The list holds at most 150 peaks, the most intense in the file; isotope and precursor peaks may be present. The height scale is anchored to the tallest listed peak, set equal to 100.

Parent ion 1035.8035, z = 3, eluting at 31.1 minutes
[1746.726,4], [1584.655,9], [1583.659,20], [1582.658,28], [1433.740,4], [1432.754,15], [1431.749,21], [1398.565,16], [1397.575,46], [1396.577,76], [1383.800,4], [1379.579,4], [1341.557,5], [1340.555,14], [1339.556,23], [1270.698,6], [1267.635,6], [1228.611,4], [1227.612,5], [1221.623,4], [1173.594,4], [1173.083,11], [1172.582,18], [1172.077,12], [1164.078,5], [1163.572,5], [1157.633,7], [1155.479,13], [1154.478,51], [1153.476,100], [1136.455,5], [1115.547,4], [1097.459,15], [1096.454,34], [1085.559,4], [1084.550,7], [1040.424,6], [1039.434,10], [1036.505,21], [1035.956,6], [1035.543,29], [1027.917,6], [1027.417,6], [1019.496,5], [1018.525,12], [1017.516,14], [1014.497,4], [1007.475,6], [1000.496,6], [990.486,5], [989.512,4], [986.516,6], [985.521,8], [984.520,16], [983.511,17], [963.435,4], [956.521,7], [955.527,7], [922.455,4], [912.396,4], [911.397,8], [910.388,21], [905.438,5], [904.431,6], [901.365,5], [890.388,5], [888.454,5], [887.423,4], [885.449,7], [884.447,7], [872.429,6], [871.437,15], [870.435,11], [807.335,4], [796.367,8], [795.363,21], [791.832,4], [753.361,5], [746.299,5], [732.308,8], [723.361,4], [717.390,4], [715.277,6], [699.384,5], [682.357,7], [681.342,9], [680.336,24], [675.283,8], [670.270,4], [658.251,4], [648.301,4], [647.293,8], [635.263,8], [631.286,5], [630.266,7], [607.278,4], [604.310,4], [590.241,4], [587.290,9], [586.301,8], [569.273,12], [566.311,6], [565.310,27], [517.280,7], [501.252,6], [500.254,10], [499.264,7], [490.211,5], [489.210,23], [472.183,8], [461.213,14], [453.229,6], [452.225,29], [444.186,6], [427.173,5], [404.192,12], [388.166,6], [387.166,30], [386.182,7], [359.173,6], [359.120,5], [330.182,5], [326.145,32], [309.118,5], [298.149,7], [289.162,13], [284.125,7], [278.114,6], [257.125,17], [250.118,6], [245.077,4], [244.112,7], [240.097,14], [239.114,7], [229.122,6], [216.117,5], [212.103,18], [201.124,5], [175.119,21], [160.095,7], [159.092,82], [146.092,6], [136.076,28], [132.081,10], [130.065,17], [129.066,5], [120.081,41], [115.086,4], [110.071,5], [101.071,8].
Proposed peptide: QQFLSINGFPNNYWGWGGEDDDIYNR
ID confidence: probable, 90%
Chemical formula: C141H189N37O44
Matched intensity: 64%
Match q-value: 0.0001
Neutral mass: 3104.389 Da
Order taken from the database: N7-G8, F9-Y13
Peak assignments:
- a1+, 101.071
- imm. F, 120.081
- imm. Y, 136.076
- imm. W, 159.092
- imm. W iso1, 160.095
- y1+, 175.119
- internal LS, 201.124
- internal PN, 212.103
- b2-H2O+, 239.114
- b2-NH3+, 240.097
- internal ED, 245.077
- internal NY-CO, 250.118
- b2+, 257.125
- internal NY, 278.114
- y2+, 289.162
- internal PNN, 326.145
- internal GGED, 359.120
- internal FPN, 359.173
- b3-H2O+, 386.182
- b3-NH3+, 387.166
- b3-NH3+ iso1, 388.166
- b3+, 404.192
- y3+, 452.225
- y3+ iso1, 453.229
- internal PNNY, 489.210
- internal PNNY iso1, 490.211
- b4-H2O+, 499.264
- b4-NH3+, 500.254
- b4+, 517.280
- y4+, 565.310
- y4+ iso1, 566.311
- b5-H2O+, 586.301
- b5+, 604.310
- y5+, 680.336
- y5+ iso1, 681.342
- b6-H2O+, 699.384
- b6+, 717.390
- internal PNNYWG, 732.308
- y13++, 791.832
- y6+, 795.363
- y6+ iso1, 796.367
- b8-NH3+, 871.437
- b8+, 888.454
- y7+, 910.388
- y7+ iso1, 911.397
- y7+ iso2, 912.396
- b9-H2O+, 1017.516
- b9-H2O+ iso1, 1018.525
- y17-NH3++, 1027.417
- y17-NH3++ iso1, 1027.917
- y8+, 1039.434
- y9+, 1096.454
- y9+ iso1, 1097.459
- y10-NH3+, 1136.455
- y10+, 1153.476
- y10+ iso1, 1154.478
- y10+ iso2, 1155.479
- y11+, 1339.556
- y11+ iso1, 1340.555
- y11+ iso2, 1341.557
- y12+, 1396.577
- y12+ iso1, 1397.575
- y13+, 1582.658
- y13+ iso1, 1583.659
- y13+ iso2, 1584.655

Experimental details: Proteins were proteolysed with trypsin. The data come from Orbitrap Exploris 480.